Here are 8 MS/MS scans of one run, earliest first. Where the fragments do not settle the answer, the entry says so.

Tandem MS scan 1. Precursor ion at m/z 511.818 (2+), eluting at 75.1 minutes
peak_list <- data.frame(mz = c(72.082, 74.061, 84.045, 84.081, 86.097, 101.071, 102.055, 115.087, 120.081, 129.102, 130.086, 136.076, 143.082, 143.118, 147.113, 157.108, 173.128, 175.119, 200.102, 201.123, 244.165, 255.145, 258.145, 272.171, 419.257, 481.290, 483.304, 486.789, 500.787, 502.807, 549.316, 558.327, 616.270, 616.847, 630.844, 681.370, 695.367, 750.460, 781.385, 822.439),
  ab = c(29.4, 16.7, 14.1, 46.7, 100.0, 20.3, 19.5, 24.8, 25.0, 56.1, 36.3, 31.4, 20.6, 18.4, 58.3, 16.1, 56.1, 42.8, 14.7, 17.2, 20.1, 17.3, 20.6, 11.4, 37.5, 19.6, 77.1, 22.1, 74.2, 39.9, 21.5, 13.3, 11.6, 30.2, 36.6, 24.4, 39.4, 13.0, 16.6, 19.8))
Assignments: 72.082 [Imm-V], 86.097 [Imm-L/I], 157.108 [y1-18], 175.119 [y1], 255.145 [y2-17], 272.171 [y2], 481.290 [y4-18], 502.807 [precursor-17^2], 750.460 [b7]
Possible identities:
1. RVLPGLNPR at M+1 45%

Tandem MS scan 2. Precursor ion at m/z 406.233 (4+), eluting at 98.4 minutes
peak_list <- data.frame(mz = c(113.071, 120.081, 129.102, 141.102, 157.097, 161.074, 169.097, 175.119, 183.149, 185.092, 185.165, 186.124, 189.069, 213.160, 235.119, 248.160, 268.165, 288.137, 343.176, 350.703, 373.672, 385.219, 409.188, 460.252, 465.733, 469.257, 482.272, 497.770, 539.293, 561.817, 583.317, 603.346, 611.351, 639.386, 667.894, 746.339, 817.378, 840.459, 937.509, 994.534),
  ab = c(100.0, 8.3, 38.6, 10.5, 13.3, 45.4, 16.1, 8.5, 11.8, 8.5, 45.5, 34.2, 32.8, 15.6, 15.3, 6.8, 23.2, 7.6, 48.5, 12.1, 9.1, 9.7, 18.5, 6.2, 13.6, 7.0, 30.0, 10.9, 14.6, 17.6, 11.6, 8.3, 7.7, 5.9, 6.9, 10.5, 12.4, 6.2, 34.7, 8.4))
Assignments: 129.102 [y1-18], 161.074 [a2], 189.069 [b2], 248.160 [y2], 288.137 [b3], 385.219 [y3], 460.252 [y9-18^2], 469.257 [y9^2], 482.272 [y4], 561.817 [y10^2], 583.317 [y5], 611.351 [y11^2], 667.894 [y12^2], 840.459 [y8], 937.509 [y9]
Possible identities:
1. GMVLVK[+57.0215]PGSITPHTK 70%

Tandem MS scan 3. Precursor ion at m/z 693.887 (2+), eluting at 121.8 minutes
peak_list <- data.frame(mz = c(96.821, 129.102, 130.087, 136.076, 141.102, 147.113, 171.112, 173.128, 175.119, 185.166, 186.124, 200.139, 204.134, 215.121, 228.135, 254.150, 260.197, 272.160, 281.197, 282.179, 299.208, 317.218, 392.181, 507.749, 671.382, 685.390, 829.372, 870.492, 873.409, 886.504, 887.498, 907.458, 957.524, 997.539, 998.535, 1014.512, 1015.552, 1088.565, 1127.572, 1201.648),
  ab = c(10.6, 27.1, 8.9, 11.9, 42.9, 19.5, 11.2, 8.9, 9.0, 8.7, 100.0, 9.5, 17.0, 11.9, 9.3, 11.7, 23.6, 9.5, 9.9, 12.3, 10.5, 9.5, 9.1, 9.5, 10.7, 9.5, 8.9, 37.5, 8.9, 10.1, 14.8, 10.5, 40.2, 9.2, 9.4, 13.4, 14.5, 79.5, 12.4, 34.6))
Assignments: 129.102 [y1-18], 130.087 [y1-17], 147.113 [y1], 260.197 [y2], 281.197 [b2-18], 282.179 [b2-17], 299.208 [b2], 507.749 [b9^2], 870.492 [y8], 957.524 [y9], 1088.565 [y10], 1127.572 [b10], 1201.648 [y11]
Possible identities:
1. K[+57.0215]LMSPEAEAILK 50%
2. [+57.0215]-KLMSPEAEAILK 40%

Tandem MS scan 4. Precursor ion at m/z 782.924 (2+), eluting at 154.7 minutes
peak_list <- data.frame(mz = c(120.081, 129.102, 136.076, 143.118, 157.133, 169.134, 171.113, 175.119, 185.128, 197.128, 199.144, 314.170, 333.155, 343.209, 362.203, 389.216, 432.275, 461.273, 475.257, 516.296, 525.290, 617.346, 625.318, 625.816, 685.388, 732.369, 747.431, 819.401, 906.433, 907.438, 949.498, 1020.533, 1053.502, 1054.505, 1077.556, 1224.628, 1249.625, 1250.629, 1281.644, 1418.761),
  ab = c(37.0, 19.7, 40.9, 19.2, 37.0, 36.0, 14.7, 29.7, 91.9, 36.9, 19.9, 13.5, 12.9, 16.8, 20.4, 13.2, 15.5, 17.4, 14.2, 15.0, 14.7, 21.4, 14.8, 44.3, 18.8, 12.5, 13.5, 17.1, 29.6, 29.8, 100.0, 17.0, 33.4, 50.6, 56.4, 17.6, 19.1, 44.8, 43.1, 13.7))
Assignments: 120.081 [Imm-F], 129.102 [y1-18], 136.076 [Imm-Y], 143.118 [internal AV-28], 157.133 [a2], 171.113 [internal AV], 185.128 [b2], 199.144 [internal VV], 333.155 [internal GFGA], 362.203 [y3], 461.273 [y4], 475.257 [y8^2], 949.498 [y8], 1020.533 [y9], 1077.556 [y10], 1224.628 [y11], 1281.644 [y12]
Possible identities:
1. LAVGFGAPQ[+0.9840]YVVSQK 95%
Modified residues: deamidation on Q9

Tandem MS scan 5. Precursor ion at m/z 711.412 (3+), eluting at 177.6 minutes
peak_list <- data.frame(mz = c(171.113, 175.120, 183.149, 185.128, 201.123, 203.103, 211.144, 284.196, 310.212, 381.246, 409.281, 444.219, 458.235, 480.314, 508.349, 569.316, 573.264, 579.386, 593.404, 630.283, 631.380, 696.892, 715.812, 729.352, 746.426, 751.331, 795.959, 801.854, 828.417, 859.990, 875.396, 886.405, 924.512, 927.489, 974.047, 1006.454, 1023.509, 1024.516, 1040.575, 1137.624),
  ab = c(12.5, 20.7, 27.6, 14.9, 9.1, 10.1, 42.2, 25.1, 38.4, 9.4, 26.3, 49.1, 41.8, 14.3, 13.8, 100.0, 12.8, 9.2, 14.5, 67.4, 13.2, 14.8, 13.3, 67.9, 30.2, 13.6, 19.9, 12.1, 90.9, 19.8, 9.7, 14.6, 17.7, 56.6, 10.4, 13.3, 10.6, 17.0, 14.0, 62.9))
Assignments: 175.120 [y1], 185.128 [b2], 284.196 [b3], 696.892 [y12^2], 746.426 [y13^2], 795.959 [y14^2], 859.990 [y15^2], 924.512 [y16^2], 974.047 [y17^2]
Possible identities:
1. LAVEQVVMPQGRPVELLPR at M+1 90%
Modified residues: none

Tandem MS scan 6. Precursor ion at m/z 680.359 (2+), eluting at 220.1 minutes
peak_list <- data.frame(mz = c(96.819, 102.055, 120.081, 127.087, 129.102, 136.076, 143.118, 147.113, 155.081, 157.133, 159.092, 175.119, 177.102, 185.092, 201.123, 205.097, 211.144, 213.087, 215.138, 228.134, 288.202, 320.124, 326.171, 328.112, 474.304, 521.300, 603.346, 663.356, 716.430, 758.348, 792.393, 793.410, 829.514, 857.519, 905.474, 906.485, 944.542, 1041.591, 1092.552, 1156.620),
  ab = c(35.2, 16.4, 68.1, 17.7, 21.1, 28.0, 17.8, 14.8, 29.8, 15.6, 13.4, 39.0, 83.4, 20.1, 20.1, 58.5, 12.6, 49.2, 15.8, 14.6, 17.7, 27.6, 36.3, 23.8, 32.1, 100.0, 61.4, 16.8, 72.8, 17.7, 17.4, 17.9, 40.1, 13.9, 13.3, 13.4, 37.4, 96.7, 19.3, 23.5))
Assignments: 102.055 [Imm-E], 120.081 [Imm-F], 127.087 [a2], 155.081 [b2], 175.119 [y1], 663.356 [y6], 792.393 [y7], 905.474 [y8], 906.485 [y8 isotope]
Possible identities:
1. GPLDALEAFAQAR at M+1 80%

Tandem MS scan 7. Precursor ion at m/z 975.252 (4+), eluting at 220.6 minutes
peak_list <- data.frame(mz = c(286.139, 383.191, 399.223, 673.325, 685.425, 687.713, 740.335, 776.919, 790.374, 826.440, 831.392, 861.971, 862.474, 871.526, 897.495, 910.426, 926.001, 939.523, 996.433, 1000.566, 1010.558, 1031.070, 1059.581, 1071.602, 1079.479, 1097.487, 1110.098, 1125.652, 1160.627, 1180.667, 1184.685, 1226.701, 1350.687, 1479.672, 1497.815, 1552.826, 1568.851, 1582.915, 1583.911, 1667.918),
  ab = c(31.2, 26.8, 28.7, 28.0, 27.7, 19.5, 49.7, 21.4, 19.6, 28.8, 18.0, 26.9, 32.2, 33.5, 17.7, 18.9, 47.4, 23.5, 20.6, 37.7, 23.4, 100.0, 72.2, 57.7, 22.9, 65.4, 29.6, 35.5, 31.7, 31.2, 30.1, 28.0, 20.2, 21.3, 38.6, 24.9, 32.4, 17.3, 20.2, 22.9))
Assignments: 286.139 [internal GVE], 383.191 [internal PGVE], 687.713 [y22^3], 740.335 [b14^2], 776.919 [y16^2], 826.440 [y8], 831.392 [b16-18^2], 861.971 [y18^2], 862.474 [y18^2 isotope], 897.495 [y19^2], 910.426 [b18-18^2], 926.001 [y20^2], 939.523 [y9], 996.433 [b9], 1010.558 [y10], 1031.070 [y22^2], 1059.581 [y23^2], 1079.479 [b10-18], 1097.487 [b10], 1110.098 [y24^2], 1160.627 [y25^2], 1180.667 [y12], 1479.672 [b14], 1552.826 [y16]
Possible identities:
1. TPGHPETFETPGVEVTTGPLGAGISN[+0.9840]AVGLAIAESHLAAK 85%
Modified residues: deamidation on N26

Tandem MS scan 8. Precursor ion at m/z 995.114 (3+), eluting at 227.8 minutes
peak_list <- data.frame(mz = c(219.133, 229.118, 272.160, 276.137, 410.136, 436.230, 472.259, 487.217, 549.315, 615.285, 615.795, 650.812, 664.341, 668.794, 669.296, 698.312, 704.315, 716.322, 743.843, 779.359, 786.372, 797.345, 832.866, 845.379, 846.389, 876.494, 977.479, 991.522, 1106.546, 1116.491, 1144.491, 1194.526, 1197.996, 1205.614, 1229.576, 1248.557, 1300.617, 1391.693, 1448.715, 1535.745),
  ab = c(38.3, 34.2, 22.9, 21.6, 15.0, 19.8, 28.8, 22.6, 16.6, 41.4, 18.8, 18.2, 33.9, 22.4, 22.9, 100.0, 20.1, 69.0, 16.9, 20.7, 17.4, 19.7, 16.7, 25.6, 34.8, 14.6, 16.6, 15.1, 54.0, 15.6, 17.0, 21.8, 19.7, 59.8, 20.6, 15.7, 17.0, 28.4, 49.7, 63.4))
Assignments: 219.133 [y2], 272.160 [y3-18], 668.794 [b12^2], 669.296 [b12^2 isotope], 704.315 [b13^2], 797.345 [b15^2], 832.866 [b16^2], 1197.996 [b22^2]
Possible identities:
1. KM[+31.9898]PVTTGDC[+57.0215]SNIAGEAASYFDM[+15.9949]VISAIS 35%

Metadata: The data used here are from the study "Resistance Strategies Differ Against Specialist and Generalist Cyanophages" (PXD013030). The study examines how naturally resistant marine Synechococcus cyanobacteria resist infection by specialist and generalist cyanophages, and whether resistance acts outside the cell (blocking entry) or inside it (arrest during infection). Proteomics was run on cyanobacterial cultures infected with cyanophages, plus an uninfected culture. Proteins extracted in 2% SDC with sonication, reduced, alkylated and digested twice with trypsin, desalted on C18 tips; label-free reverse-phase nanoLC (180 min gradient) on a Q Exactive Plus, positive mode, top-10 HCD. Sample conditions: organism: Synechococcus; treatment: uninfected. Proteolysis was carried out with trypsin. Ions fragmented via HCD.